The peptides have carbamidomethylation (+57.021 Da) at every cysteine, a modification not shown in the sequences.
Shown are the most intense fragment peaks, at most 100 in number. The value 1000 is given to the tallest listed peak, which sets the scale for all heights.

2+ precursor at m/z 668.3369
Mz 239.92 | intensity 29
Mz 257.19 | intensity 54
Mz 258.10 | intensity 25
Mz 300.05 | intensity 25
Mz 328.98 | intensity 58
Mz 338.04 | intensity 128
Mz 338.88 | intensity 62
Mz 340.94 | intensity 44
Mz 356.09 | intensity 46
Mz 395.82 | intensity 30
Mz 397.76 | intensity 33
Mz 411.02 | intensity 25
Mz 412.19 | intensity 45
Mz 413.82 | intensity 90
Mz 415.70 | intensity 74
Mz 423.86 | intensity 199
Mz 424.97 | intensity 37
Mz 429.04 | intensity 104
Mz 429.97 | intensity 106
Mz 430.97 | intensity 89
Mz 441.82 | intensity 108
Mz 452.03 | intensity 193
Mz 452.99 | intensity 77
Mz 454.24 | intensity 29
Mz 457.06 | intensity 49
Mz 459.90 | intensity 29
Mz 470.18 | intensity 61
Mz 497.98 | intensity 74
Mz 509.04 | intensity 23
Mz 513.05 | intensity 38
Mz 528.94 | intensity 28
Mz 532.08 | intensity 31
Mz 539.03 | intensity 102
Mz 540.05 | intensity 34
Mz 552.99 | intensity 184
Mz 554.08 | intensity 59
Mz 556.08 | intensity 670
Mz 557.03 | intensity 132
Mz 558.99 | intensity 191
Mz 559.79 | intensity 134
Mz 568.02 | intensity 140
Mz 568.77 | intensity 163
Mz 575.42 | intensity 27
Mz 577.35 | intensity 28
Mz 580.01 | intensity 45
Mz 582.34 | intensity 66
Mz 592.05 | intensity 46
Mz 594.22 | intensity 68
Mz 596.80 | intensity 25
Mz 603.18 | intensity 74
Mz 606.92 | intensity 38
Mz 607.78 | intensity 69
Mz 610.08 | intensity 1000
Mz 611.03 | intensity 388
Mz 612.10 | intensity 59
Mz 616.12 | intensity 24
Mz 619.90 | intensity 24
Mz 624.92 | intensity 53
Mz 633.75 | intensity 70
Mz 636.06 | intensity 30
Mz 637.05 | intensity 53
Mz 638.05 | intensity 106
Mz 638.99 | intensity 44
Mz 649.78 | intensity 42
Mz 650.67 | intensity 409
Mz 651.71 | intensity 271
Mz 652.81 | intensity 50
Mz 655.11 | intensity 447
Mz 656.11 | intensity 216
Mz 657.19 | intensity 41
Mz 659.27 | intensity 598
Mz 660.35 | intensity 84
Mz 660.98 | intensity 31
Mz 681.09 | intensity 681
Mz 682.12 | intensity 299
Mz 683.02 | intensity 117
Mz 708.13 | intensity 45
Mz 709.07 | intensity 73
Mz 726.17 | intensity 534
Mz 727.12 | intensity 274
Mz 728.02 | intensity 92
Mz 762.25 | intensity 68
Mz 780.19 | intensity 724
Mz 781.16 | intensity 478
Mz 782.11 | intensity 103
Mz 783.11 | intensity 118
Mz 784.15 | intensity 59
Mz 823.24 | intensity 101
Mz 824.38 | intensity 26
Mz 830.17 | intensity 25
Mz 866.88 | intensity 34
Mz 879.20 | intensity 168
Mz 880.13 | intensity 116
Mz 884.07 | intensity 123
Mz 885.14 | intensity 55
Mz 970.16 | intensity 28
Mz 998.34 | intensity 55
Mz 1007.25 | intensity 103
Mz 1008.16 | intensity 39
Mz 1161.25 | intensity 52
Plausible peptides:
1) AEQQVVAGTNYR (confidence 99%)
Formula: C56H90N18O20; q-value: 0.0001; Residues the ladder does not order: A1-E2, Y11-R12
Peak annotations: 328.98 b3; 338.04 y2; 429.04 a4; 452.03 y3; 452.99 y3 M+1; 457.06 b4; 539.03 b5-NH3; 540.05 b5-NH3 M+1; 552.99 y4; 554.08 y4 M+1; 556.08 b5; 557.03 b5 M+1; 568.02 y10²⁺; 592.05 y5-H2O; 610.08 y5; 611.03 y5 M+1; 637.05 b6-H2O; 638.05 b6-NH3; 638.99 b6-NH3 M+1; 655.11 b6; 656.11 b6 M+1; 659.27 precursor-H2O²⁺; 681.09 y6; 682.12 y6 M+1; 708.13 b7-H2O; 709.07 b7-NH3; 726.17 b7; 727.12 b7 M+1; 762.25 y7-H2O; 780.19 y7; 783.11 b8; 784.15 b8 M+1; 879.20 y8; 880.13 y8 M+1; 998.34 b10; 1007.25 y9; 1008.16 y9 M+1

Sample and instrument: Digestion: trypsin. Ion dissociation was performed by CID. Fragments were measured at unit resolution, so match them within 0.5 m/z.